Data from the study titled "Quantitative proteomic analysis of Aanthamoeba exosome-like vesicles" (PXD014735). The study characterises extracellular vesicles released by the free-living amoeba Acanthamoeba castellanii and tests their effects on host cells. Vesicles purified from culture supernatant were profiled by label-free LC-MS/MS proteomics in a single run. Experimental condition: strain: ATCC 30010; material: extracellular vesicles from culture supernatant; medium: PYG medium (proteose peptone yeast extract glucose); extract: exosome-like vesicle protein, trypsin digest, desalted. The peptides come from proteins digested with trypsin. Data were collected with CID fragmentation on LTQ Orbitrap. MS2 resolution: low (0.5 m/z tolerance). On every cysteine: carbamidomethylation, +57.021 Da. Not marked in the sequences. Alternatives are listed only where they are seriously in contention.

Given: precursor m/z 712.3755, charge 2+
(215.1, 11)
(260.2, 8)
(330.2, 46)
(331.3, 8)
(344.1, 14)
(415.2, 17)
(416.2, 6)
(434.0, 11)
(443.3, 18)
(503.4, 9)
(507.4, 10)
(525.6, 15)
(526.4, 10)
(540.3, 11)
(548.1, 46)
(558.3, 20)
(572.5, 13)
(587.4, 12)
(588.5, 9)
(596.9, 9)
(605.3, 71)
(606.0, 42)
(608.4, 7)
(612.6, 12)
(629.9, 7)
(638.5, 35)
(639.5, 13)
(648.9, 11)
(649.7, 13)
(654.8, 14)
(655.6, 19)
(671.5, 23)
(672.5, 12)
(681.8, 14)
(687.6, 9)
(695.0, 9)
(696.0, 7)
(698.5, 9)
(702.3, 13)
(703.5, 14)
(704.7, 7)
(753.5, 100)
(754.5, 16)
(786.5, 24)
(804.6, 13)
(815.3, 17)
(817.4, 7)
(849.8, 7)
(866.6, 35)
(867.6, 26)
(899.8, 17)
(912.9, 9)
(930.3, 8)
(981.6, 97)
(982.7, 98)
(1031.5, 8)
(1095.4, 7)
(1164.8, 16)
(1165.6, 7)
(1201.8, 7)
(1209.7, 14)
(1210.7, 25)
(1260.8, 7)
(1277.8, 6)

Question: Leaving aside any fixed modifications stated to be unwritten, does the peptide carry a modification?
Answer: No modifications to list.

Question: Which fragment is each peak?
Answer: 215.1 b2; 260.2 y2; 330.2 b3; 434.0 y7++; 443.3 b4; 507.4 y4-H2O; 540.3 b5-H2O; 548.1 y9++; 558.3 b5; 605.3 y10++; 638.5 y5; 639.5 y5 M+1; 671.5 b6; 672.5 b6 M+1; 703.5 precursor-H2O++; 753.5 y6; 754.5 y6 M+1; 786.5 b7; 866.6 y7; 981.6 y8; 1164.8 b10; 1165.6 b10 M+1; 1209.7 y10; 1260.8 b11-NH3; 1277.8 b11

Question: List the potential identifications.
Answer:
* DVDIDIDIQHLK (99%)

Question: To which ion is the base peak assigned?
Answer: What appears at m/z 753.5 is y6, namely the last 6 residues (DIQHLK), charge 1+.

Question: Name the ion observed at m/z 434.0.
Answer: m/z 434.0 is labelled y7++, which refers to the last 7 residues (IDIQHLK), charge 2+.

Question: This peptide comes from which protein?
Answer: Uncharacterized protein (ACA1_393020, L8H2Q6), residues 66 to 77.